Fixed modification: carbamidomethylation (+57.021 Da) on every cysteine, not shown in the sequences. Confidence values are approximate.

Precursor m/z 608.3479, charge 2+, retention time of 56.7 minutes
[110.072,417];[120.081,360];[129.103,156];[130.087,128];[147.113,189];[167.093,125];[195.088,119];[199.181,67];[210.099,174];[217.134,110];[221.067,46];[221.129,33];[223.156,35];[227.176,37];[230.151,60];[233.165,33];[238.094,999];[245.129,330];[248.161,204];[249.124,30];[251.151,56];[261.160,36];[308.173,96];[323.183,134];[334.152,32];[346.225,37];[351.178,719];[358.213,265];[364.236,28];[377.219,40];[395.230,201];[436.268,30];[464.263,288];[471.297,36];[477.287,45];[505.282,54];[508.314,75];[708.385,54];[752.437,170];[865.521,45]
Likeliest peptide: [Carbamyl]-GHLIPFIFTK (prob. 0.99)
Mods: carbamylation on the N-terminus; Molecular formula: C60H90N14O13; Mass error: +0.1 ppm; Intensity explained: 92%; Bond coverage: 7 of 9; Species: Homo sapiens; Stretches of unproven order: G1-H2, P5-F6
Labelled peaks:
[110.072,417] imm(H);[120.081,360] imm(F);[129.103,156] y1-H2O+;[130.087,128] y1-NH3+;[147.113,189] y1+;[167.093,125] unknown;[195.088,119] unknown;[199.181,67] internal LI-CO;[210.099,174] a2+;[217.134,110] internal PF-CO;[221.067,46] unknown;[221.129,33] internal FT-CO;[223.156,35] internal HL-CO;[227.176,37] internal LI;[230.151,60] y2-H2O+;[233.165,33] internal FI-CO;[238.094,999] b2+;[245.129,330] internal PF;[248.161,204] y2+;[249.124,30] internal FT;[251.151,56] internal HL;[261.160,36] internal FI;[308.173,96] unknown;[323.183,134] a3+;[334.152,32] unknown;[346.225,37] unknown;[351.178,719] b3+;[358.213,265] internal IPF;[364.236,28] internal HLI;[377.219,40] y3-H2O+;[395.230,201] y3+;[436.268,30] a4+;[464.263,288] b4+;[471.297,36] internal LIPF;[477.287,45] unknown;[505.282,54] internal PFIF;[508.314,75] y4+;[708.385,54] b6+;[752.437,170] y6+;[865.521,45] y7+

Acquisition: Sample source (organism): Homo sapiens. Sample conditions: clinical group: histologically normal; time: adult; material: monocytes; extract: basic reversed-phase peptide fractionation; method: basic reversed-phase fractionation, LTQ Orbitrap Velos; fraction: 03. Fragmentation = HCD.